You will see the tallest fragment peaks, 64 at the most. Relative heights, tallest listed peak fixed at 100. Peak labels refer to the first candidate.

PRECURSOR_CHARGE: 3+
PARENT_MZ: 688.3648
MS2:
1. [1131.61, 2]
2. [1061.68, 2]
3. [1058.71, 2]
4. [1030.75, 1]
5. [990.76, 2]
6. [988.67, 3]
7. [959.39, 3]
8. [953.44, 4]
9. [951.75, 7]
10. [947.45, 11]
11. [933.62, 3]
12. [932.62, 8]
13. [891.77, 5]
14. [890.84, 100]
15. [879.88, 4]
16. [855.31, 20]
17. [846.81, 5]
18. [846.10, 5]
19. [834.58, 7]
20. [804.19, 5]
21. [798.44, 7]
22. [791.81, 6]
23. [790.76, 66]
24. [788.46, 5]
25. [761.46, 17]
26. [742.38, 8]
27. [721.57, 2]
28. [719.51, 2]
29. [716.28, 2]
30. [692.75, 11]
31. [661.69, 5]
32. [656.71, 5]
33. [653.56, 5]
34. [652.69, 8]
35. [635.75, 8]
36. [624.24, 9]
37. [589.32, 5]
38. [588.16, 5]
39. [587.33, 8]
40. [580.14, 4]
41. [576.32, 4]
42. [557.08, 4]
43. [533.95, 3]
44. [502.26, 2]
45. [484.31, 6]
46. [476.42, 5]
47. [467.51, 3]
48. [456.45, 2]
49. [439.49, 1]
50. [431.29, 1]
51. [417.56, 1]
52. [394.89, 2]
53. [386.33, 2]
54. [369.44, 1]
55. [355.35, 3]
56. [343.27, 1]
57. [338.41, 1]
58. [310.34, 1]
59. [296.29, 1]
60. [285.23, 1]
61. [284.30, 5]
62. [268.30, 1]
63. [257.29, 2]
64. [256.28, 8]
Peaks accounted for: {"a2": 256.28, "b2": 284.30, "b3": 355.35, "b4": 484.31, "y5": 576.32, "y13++": 692.75, "y7": 788.46, "y15++": 790.76, "b8": 834.58, "y16++": 855.31, "y17++": 890.84, "b9 or y18++": 947.45, "y9": 988.67}
Best hit: [Carbamidomethyl]-LLAEPVPGIKAEPDESNAR
P(correct): 70%
Precursor neutral mass: 2062.073 Da

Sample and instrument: Species: Homo sapiens. Proteolysis: trypsin. Acquisition was done on LTQ Orbitrap Velos. Expect fragment mass errors of up to 0.5 m/z.